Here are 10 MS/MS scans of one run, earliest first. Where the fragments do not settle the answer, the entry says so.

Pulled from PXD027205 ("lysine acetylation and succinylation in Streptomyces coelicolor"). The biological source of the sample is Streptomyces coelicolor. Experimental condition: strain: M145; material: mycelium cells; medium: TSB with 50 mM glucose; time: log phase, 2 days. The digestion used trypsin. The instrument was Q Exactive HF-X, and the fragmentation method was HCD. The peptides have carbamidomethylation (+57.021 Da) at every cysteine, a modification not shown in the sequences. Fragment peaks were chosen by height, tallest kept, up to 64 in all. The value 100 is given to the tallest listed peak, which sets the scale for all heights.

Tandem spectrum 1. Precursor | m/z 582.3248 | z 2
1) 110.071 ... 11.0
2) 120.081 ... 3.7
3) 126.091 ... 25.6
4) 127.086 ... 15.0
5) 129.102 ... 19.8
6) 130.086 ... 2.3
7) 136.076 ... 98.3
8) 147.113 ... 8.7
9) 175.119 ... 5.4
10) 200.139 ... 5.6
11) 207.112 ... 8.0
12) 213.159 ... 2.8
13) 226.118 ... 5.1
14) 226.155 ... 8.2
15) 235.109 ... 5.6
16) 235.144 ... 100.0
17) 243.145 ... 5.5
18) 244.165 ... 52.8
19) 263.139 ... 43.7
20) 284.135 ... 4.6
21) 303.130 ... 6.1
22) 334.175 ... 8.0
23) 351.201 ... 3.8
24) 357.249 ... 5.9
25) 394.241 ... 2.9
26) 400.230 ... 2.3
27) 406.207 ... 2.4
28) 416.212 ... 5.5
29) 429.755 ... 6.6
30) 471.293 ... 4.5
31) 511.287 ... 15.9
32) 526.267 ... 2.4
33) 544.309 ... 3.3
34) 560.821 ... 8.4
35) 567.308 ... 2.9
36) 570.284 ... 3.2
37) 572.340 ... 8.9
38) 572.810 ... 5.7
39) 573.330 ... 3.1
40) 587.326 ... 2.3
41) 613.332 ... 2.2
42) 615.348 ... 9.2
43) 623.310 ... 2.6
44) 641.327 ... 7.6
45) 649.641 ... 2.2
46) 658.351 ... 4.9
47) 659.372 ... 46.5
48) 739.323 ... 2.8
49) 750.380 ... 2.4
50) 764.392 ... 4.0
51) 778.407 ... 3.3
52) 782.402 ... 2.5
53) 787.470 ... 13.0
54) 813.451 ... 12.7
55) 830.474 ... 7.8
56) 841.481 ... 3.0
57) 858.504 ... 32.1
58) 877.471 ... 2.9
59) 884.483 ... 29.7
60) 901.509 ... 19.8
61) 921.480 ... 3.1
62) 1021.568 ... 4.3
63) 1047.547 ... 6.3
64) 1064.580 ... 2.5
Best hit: VYAK[+43.0058]STNLPK
Match probability: 90%
Matched intensity: 68%
Backbone bonds with an ion: 9 of 9
Organism: Streptomyces coelicolor
Labelled peaks: 147.11 -> y(1), 244.17 -> y(2), 357.25 -> y(3), 471.29 -> y(4), 572.34 -> y(5), 659.37 -> y(6), 830.47 -> y(7), 901.51 -> y(8), 1064.58 -> y(9), 263.14 -> b(2), 334.18 -> b(3), 129.10 -> y(1)-H2O, 130.09 -> y(1)-NH3, 226.16 -> y(2)-H2O, 813.45 -> y(7)-NH3, 884.48 -> y(8)-NH3, 1047.55 -> y(9)-NH3, 235.14 -> a(2), 207.11 -> internal-YA-CO, 235.11 -> internal-YA, 243.15 -> internal-AK[+43.0058], 303.13 -> internal-STN, 406.21 -> internal-YAK[+43.0058], 416.21 -> internal-STNL, 136.08 -> imm. Y

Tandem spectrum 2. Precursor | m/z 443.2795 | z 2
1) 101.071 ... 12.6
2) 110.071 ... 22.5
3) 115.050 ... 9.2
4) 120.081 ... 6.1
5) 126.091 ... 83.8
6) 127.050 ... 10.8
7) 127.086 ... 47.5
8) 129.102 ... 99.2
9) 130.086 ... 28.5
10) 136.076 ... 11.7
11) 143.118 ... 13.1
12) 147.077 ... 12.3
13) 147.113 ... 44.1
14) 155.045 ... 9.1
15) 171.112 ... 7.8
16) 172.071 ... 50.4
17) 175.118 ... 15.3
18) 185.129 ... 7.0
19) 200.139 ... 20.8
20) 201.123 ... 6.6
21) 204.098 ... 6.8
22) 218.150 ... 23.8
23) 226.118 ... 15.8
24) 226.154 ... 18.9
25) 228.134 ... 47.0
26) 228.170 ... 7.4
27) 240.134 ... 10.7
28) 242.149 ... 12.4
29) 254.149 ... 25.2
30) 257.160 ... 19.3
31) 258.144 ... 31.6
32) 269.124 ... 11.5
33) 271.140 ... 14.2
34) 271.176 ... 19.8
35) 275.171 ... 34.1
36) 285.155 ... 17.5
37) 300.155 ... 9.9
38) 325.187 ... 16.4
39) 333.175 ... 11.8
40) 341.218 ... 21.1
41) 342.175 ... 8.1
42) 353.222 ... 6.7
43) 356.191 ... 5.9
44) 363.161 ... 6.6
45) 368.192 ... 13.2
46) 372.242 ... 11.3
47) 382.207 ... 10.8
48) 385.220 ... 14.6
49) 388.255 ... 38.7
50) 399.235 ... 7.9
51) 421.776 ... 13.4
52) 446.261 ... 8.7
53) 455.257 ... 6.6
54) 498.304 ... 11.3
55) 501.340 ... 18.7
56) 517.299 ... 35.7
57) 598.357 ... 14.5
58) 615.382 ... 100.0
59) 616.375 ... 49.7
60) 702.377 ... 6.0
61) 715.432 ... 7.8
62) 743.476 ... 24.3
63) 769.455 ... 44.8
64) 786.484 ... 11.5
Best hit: VK[+43.0058]NILQK
Match probability: 65%
Competing matches: [+43.0058]-VKNILQK [20%]
Organism: Streptomyces coelicolor
Labelled peaks (best match): 147.11 -> y(1), 275.17 -> y(2), 388.26 -> y(3), 501.34 -> y(4), 615.38 -> y(5), 786.48 -> y(6), 271.18 -> b(2), 385.22 -> b(3), 498.30 -> b(4), 129.10 -> y(1)-H2O, 130.09 -> y(1)-NH3, 257.16 -> y(2)-H2O, 258.14 -> y(2)-NH3, 598.36 -> y(5)-NH3, 769.46 -> y(6)-NH3, 254.15 -> b(2)-NH3, 368.19 -> b(3)-NH3, 341.22 -> internal-NIL, 399.24 -> internal-K[+43.0058]NI, 101.07 -> imm. Q

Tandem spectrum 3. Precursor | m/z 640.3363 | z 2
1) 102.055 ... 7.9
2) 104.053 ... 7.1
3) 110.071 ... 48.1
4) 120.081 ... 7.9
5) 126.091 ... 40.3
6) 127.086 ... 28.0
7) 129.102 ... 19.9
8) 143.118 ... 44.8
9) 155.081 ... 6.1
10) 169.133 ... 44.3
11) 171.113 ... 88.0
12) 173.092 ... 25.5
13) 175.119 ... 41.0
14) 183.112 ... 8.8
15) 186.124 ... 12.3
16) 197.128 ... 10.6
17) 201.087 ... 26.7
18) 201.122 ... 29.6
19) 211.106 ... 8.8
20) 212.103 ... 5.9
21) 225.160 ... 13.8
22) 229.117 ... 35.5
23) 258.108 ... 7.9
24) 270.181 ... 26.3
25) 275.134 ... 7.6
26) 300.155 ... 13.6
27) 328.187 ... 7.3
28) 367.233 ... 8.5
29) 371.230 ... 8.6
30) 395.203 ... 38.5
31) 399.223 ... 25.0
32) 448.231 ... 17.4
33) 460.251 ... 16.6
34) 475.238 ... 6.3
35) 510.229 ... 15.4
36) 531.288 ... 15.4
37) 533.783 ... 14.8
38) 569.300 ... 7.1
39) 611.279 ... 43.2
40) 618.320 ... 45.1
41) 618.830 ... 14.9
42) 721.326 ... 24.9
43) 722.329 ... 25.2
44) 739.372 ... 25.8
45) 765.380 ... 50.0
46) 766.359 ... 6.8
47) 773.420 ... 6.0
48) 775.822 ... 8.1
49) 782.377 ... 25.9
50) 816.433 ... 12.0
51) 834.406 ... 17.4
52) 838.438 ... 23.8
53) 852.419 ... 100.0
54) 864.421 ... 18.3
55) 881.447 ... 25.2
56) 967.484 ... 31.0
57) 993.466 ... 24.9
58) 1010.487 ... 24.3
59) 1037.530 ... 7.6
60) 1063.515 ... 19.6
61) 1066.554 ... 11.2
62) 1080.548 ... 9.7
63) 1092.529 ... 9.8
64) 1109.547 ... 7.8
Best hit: VAVEVK[+43.0058]TDGYR
Match probability: 90%
Matched intensity: 35%
Backbone bonds with an ion: 8 of 10
Organism: Streptomyces coelicolor
Labelled peaks: 175.12 -> y(1), 395.20 -> y(3), 510.23 -> y(4), 611.28 -> y(5), 782.38 -> y(6), 881.45 -> y(7), 1010.49 -> y(8), 1109.55 -> y(9), 171.11 -> b(2), 270.18 -> b(3), 399.22 -> b(4), 864.42 -> y(7)-NH3, 993.47 -> y(8)-NH3, 1092.53 -> y(9)-NH3, 143.12 -> a(2), 371.23 -> a(4), 300.16 -> internal-AVE, 328.19 -> internal-VEV, 102.06 -> imm. E

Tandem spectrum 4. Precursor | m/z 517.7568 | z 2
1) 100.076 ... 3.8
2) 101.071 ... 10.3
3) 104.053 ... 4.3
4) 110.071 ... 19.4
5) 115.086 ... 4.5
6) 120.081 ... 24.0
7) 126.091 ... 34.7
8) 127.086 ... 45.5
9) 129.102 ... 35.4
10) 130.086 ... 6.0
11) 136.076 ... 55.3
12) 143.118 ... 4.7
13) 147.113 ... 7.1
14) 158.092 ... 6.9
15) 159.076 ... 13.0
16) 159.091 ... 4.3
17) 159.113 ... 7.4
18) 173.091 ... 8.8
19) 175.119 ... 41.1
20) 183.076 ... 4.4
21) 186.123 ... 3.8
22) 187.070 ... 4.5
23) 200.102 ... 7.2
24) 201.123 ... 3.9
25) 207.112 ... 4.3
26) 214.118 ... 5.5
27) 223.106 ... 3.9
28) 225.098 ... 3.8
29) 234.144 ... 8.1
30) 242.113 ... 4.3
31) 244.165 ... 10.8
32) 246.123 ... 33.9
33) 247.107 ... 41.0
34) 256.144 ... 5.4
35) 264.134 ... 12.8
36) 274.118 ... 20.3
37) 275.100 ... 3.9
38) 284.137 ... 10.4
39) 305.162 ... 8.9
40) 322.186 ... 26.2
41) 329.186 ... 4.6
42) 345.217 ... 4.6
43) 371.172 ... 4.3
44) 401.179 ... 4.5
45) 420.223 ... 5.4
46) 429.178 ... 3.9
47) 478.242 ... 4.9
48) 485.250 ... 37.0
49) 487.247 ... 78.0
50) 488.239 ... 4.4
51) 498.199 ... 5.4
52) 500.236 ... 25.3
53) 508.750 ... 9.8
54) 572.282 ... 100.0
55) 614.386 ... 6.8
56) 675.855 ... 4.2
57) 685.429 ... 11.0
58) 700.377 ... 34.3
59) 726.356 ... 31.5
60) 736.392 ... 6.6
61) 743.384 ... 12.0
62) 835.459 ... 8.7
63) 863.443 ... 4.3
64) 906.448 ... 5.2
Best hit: QYK[+42.0106]SYFR isolated at M+1
Match probability: 90%
Matched intensity: 40%
Backbone bonds with an ion: 4 of 6
Organism: Streptomyces coelicolor
Labelled peaks: 175.12 -> y(1), 322.19 -> y(2), 485.25 -> y(3), 572.28 -> y(4), 158.09 -> y(1)-NH3, 305.16 -> y(2)-NH3, 274.12 -> b(2)-H2O, 275.10 -> b(2)-NH3, 101.07 -> a(1), 264.13 -> a(2), 508.75 -> parent-NH3++, 120.08 -> imm. F, 126.09 -> imm. K(ac)-NH3, 136.08 -> imm. Y, 143.12 -> imm. K(ac)

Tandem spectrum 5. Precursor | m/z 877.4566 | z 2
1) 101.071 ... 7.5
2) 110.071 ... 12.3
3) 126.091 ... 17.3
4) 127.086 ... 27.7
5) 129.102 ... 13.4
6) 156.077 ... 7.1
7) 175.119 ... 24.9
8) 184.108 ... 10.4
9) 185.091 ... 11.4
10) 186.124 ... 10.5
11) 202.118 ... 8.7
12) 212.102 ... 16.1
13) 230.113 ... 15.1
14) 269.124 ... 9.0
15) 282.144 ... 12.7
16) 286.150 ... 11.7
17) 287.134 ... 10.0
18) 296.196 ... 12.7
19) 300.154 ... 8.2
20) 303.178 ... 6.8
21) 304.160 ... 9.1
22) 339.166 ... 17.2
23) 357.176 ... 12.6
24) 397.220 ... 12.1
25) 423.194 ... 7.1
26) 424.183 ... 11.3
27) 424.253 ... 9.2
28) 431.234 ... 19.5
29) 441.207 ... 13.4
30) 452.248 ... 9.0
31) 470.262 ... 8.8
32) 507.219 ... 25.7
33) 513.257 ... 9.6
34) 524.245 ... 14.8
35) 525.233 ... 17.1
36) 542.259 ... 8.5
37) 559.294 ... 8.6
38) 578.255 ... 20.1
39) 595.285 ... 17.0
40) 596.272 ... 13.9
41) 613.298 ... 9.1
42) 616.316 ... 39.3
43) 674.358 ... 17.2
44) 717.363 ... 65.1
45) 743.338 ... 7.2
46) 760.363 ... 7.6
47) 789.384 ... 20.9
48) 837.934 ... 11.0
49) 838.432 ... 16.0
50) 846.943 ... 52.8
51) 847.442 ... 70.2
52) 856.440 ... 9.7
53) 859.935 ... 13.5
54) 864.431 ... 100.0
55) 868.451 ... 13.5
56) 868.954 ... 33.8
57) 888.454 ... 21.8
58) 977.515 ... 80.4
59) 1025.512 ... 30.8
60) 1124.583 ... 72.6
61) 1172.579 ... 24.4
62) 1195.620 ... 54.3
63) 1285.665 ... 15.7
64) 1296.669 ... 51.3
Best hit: QTGK[+42.0106]TAFLFTGQGAQR isolated at M+1
Match probability: 99%
Matched intensity: 46%
Backbone bonds with an ion: 13 of 15
Labelled peaks: 175.12 -> y(1), 303.18 -> y(2), 431.23 -> y(4), 559.29 -> y(5), 616.32 -> y(6), 717.36 -> y(7), 864.43 -> y(8), 977.52 -> y(9), 1124.58 -> y(10), 1195.62 -> y(11), 1296.67 -> y(12), 230.11 -> b(2), 287.13 -> b(3), 286.15 -> y(2)-NH3, 212.10 -> b(2)-H2O, 269.12 -> b(3)-H2O, 101.07 -> a(1), 202.12 -> a(2), 126.09 -> imm. K(ac)-NH3

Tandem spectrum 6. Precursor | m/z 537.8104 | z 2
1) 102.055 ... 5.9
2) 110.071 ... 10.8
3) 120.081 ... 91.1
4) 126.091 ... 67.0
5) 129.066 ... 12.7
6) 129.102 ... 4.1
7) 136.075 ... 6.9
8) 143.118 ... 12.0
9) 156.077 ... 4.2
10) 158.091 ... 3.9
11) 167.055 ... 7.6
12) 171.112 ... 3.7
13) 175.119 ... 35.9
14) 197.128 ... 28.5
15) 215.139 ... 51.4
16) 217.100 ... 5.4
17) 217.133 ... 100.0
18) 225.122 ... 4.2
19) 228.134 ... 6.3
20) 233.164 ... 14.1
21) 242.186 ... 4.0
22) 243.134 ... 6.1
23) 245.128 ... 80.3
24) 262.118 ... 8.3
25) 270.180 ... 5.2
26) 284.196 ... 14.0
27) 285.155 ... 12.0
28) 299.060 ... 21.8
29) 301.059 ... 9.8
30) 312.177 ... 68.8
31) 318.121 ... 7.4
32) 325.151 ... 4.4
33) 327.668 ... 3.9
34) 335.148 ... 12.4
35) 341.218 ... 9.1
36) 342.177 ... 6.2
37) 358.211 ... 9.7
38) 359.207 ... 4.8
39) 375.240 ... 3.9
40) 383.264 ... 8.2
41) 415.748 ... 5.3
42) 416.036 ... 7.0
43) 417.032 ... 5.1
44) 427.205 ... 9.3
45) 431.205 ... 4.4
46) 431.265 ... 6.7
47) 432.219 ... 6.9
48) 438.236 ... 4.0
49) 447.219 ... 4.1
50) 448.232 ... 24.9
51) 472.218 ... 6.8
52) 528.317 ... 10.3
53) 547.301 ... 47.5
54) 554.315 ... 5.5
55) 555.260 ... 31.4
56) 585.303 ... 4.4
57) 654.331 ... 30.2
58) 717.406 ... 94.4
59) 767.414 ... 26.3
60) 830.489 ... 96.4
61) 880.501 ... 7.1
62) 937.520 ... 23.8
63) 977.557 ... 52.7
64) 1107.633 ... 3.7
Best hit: PFIK[+42.0106]VLCR
Match probability: 99%
Matched intensity: 62%
Backbone bonds with an ion: 7 of 7
Organism: Streptomyces coelicolor
Labelled peaks: 175.12 -> y(1), 335.15 -> y(2), 448.23 -> y(3), 547.30 -> y(4), 717.41 -> y(5), 359.21 -> y(5)++, 830.49 -> y(6), 415.75 -> y(6)++, 977.56 -> y(7), 245.13 -> b(2), 358.21 -> b(3), 528.32 -> b(4), 158.09 -> y(1)-NH3, 318.12 -> y(2)-NH3, 431.21 -> y(3)-NH3, 217.13 -> a(2), 242.19 -> internal-K[+42.0106]V-CO, 270.18 -> internal-K[+42.0106]V, 284.20 -> internal-IK[+42.0106], 383.26 -> internal-IK[+42.0106]V, 431.27 -> internal-FIK[+42.0106], 120.08 -> imm. F, 126.09 -> imm. K(ac)-NH3, 143.12 -> imm. K(ac)

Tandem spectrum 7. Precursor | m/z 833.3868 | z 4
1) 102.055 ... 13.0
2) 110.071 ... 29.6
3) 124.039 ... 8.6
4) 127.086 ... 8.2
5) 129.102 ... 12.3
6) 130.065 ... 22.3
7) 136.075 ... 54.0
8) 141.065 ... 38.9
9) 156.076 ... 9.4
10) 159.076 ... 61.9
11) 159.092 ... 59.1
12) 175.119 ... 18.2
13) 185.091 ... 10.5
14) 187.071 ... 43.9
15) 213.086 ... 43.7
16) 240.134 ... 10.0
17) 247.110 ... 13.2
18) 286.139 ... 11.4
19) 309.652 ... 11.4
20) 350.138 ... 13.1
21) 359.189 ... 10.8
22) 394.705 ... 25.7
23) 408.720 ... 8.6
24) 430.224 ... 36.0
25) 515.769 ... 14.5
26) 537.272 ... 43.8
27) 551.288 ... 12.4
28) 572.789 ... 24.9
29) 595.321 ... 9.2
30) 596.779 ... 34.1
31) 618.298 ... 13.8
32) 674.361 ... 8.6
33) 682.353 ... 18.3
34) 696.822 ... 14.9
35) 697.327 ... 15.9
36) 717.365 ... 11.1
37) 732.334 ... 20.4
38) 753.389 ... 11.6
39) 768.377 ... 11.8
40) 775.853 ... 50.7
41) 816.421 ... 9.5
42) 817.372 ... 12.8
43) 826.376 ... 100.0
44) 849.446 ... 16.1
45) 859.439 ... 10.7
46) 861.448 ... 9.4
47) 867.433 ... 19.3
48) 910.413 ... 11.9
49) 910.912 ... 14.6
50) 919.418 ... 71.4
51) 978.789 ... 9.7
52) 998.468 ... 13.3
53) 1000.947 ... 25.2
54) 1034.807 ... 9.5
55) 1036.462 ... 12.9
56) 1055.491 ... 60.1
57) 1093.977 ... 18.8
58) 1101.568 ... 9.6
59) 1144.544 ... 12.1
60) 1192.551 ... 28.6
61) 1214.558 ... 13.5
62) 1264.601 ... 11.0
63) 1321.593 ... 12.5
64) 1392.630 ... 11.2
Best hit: GEPDPK[+43.0058]HVAAVDAYWTSAAEHGMNASTFTAR
Match probability: 85%
Competing matches: another sequence or form [15%]
Matched intensity: 70%
Backbone bonds with an ion: 19 of 30
Organism: Streptomyces coelicolor
Labelled peaks: 175.12 -> y(1), 595.32 -> y(5), 682.35 -> y(6), 753.39 -> y(7), 867.43 -> y(8), 998.47 -> y(9), 1055.49 -> y(10), 1192.55 -> y(11), 596.78 -> y(11)++, 1321.59 -> y(12), 1392.63 -> y(13), 696.82 -> y(13)++, 732.33 -> y(14)++, 775.85 -> y(15)++, 826.38 -> y(16)++, 919.42 -> y(17)++, 1000.95 -> y(18)++, 1036.46 -> y(19)++, 1093.98 -> y(20)++, 1214.56 -> y(23)++, 187.07 -> b(2), 572.79 -> b(11)++, 817.37 -> y(16)-H2O++, 910.41 -> y(17)-H2O++, 910.91 -> y(17)-NH3++, 159.08 -> a(2), 185.09 -> internal-PD-CO, 213.09 -> internal-PD, 286.14 -> internal-AVD, 618.30 -> internal-PDPK[+43.0058]H, 717.37 -> internal-PDPK[+43.0058]HV, 102.06 -> imm. E, 110.07 -> imm. H, 136.08 -> imm. Y, 159.09 -> imm. W, 697.33 -> y(13)++ iso1

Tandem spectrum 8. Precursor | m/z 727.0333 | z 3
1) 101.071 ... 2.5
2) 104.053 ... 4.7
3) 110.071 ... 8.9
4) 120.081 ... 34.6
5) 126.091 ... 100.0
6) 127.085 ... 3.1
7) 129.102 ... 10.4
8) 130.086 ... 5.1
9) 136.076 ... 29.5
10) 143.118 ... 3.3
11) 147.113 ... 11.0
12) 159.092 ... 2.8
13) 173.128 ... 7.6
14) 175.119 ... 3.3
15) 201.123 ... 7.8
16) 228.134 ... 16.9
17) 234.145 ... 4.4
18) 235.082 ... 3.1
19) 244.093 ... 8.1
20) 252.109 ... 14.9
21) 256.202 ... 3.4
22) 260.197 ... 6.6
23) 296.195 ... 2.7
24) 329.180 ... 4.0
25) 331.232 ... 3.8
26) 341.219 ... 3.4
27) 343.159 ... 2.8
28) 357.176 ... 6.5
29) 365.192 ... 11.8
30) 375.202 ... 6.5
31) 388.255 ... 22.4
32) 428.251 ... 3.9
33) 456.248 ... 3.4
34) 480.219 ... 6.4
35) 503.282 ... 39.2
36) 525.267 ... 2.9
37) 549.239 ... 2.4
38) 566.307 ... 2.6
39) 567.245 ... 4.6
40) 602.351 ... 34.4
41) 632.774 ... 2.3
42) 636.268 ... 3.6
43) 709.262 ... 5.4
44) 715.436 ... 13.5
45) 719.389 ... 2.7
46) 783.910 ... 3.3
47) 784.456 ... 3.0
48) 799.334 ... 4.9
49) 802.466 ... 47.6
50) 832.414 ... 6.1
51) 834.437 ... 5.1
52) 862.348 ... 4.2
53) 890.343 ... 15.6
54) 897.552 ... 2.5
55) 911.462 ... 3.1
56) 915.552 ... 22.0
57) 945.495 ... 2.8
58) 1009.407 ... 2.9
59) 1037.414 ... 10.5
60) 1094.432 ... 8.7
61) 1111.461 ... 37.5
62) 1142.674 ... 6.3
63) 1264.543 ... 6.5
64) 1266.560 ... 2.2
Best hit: NHIDSCYFGK[+42.0106]LSIVN[+0.9840]GAIK
Match probability: 90%
Matched intensity: 81%
Backbone bonds with an ion: 15 of 18
Organism: Streptomyces coelicolor
Labelled peaks: 147.11 -> y(1), 260.20 -> y(2), 331.23 -> y(3), 388.26 -> y(4), 503.28 -> y(5), 602.35 -> y(6), 715.44 -> y(7), 802.47 -> y(8), 915.55 -> y(9), 1142.67 -> y(11), 252.11 -> b(2), 365.19 -> b(3), 480.22 -> b(4), 890.34 -> b(7), 1037.41 -> b(8), 1094.43 -> b(9), 1264.54 -> b(10), 632.77 -> b(10)++, 129.10 -> y(1)-H2O, 130.09 -> y(1)-NH3, 784.46 -> y(8)-H2O, 235.08 -> b(2)-NH3, 549.24 -> b(5)-H2O, 862.35 -> a(7), 173.13 -> internal-LS-CO, 201.12 -> internal-LS, 228.13 -> internal-GK[+42.0106], 244.09 -> internal-N[+0.9840]GA, 341.22 -> internal-GK[+42.0106]L, 343.16 -> internal-VN[+0.9840]GA, 357.18 -> internal-N[+0.9840]GAI, 375.20 -> internal-FGK[+42.0106], 428.25 -> internal-GK[+42.0106]LS, 110.07 -> imm. H, 120.08 -> imm. F, 126.09 -> imm. K(ac)-NH3, 136.08 -> imm. Y, 143.12 -> imm. K(ac)

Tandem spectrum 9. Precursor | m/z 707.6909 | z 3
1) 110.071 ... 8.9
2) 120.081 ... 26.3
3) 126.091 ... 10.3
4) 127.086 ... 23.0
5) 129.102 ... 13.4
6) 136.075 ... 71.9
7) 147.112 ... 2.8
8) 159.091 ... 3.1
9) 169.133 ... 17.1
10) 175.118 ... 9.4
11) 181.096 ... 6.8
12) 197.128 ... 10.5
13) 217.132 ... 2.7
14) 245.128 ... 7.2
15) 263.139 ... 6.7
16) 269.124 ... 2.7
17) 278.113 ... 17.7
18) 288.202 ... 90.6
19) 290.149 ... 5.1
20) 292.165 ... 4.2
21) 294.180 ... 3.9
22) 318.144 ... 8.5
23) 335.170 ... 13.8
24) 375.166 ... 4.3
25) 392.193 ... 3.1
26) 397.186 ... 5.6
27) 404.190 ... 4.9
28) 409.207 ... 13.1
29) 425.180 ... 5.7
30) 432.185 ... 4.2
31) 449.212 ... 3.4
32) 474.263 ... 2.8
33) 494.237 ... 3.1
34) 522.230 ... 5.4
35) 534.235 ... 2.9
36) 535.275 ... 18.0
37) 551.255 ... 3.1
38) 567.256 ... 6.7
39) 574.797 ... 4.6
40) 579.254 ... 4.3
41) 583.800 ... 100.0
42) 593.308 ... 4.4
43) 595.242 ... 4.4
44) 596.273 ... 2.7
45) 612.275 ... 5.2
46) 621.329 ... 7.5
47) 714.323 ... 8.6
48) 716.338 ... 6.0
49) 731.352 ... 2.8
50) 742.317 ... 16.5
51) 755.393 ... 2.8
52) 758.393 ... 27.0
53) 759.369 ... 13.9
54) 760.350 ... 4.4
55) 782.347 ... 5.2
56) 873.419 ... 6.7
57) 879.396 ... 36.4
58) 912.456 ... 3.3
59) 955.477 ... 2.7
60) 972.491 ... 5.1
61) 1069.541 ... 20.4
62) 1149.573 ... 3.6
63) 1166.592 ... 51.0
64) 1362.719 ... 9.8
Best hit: YK[+43.0058]GGYFPVPPVDHFADLR
Match probability: 45%
Competing matches: [+43.0058]-YKGGYFPVPPVDHFADLR [40%]
Organism: Streptomyces coelicolor
Labelled peaks (best match): 175.12 -> y(1), 288.20 -> y(2), 474.26 -> y(4), 621.33 -> y(5), 758.39 -> y(6), 873.42 -> y(7), 972.49 -> y(8), 1069.54 -> y(9), 535.28 -> y(9)++, 1166.59 -> y(10), 583.80 -> y(10)++, 1362.72 -> y(12), 755.39 -> y(13)++, 335.17 -> b(2), 392.19 -> b(3), 449.21 -> b(4), 612.28 -> b(5), 1149.57 -> b(10), 574.80 -> y(10)-H2O++, 318.14 -> b(2)-NH3, 375.17 -> b(3)-NH3, 432.19 -> b(4)-NH3, 595.24 -> b(5)-NH3, 742.32 -> b(6)-NH3, 169.13 -> internal-PV-CO, 197.13 -> internal-PV, 217.13 -> internal-FP-CO, 245.13 -> internal-FP, 278.11 -> internal-GGY, 294.18 -> internal-PVP, 409.21 -> internal-PPVD, 425.18 -> internal-GGYF, 110.07 -> imm. H, 120.08 -> imm. F, 136.08 -> imm. Y

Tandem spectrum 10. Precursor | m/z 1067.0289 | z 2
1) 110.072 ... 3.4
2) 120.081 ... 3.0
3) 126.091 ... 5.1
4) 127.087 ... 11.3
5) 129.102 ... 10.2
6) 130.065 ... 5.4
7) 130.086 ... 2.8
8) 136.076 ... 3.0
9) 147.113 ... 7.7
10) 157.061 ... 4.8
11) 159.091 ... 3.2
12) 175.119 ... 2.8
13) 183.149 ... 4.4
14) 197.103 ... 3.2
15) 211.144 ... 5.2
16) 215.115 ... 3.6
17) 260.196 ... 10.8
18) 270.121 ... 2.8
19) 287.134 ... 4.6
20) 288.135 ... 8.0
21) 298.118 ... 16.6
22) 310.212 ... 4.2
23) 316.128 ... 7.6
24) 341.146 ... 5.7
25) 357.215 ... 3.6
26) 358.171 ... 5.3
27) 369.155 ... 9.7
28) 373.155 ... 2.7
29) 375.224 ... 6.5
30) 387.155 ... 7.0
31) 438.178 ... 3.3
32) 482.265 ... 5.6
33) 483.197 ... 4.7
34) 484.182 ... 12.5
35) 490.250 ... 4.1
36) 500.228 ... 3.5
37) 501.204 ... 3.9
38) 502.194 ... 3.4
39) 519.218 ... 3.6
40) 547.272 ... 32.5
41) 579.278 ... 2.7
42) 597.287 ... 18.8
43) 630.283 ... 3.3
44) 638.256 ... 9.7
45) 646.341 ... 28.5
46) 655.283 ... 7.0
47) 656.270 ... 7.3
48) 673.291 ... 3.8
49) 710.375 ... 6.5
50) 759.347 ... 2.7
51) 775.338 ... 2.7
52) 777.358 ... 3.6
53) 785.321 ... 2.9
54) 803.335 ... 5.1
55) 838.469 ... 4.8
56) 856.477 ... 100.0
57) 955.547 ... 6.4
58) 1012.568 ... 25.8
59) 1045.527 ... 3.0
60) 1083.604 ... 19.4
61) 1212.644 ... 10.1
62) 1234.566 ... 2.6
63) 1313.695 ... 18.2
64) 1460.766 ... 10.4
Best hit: EWADK[+42.0106]FTEAGVPIVGDDIK isolated at M+1
Match probability: 99%
Matched intensity: 73%
Backbone bonds with an ion: 15 of 18
Organism: Streptomyces coelicolor
Labelled peaks: 147.11 -> y(1), 260.20 -> y(2), 375.22 -> y(3), 490.25 -> y(4), 547.27 -> y(5), 646.34 -> y(6), 856.48 -> y(8), 955.55 -> y(9), 1012.57 -> y(10), 1083.60 -> y(11), 1212.64 -> y(12), 1313.70 -> y(13), 1460.77 -> y(14), 316.13 -> b(2), 502.19 -> b(4), 129.10 -> y(1)-H2O, 130.09 -> y(1)-NH3, 357.22 -> y(3)-H2O, 838.47 -> y(8)-H2O, 298.12 -> b(2)-H2O, 369.16 -> b(3)-H2O, 484.18 -> b(4)-H2O, 630.28 -> b(11)-NH3++, 288.14 -> a(2), 183.15 -> internal-PI-CO, 211.14 -> internal-PI, 310.21 -> internal-VPI, 597.29 -> internal-PIVGDD, 120.08 -> imm. F, 126.09 -> imm. K(ac)-NH3, 159.09 -> imm. W